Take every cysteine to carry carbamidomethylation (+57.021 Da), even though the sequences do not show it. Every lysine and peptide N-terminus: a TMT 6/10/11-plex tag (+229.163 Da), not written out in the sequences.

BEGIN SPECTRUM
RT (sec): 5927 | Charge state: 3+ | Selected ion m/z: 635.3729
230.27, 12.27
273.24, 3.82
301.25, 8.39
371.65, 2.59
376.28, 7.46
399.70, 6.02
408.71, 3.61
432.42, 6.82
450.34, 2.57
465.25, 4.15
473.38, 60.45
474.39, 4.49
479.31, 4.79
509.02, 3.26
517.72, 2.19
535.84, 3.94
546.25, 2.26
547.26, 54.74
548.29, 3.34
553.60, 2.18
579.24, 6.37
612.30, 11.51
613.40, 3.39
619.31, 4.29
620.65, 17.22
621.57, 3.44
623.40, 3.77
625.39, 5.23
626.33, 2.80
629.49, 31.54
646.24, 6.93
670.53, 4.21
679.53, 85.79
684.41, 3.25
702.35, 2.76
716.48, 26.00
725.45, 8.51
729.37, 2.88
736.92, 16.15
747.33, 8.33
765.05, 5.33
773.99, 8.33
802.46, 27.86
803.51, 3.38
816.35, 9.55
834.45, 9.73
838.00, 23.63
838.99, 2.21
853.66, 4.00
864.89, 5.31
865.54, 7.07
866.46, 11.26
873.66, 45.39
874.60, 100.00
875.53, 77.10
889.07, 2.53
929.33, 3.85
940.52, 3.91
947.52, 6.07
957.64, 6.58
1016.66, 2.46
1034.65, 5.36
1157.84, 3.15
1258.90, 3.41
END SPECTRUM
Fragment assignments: 679.53 y10++ | 473.38 y2 | 547.26 b3 | 629.49 y3 | 802.46 y12++ | 716.48 b11++ | 736.92 y11++ | 834.45 b6 | 816.35 b6-H2O | 725.45 y4-NH3 | 301.25 b1 | 747.33 b5 | 376.28 y1 | 646.24 b4 | 432.42 b2 | 957.64 y6 | 947.52 b7 | 1034.65 b8 | 765.05 b12++ | 479.31 y6++ | 465.25 b7-H2O++ | 853.66 y5-NH3 | 535.84 y7++ | 273.24 a1 | 408.71 b6-H2O++ | 1258.90 y9 | 548.29 b3 isotope | 1157.84 y8 | 729.37 b5-H2O
Proposed peptides:
  AMDVTSLSQLRPK (near certain)
Calculated mass: 1903.0967 Da; Error: +0.1 ppm; Matched intensity: 52%; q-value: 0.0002; Protein match: Defective in cullin neddylation protein (PAPYR_654, A0ABQ8UU55)

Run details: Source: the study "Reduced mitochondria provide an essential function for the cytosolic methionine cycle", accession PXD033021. The sample was prepared from Paratrimastix pyriformis. Sample conditions: material: cells; tmt channels: differential centrifugation subcellular fractions (LOPIT). Protease used: trypsin. Fragmentation by CID; spectra measured on Orbitrap Fusion. The fragment scans are low resolution (about ±0.5 m/z).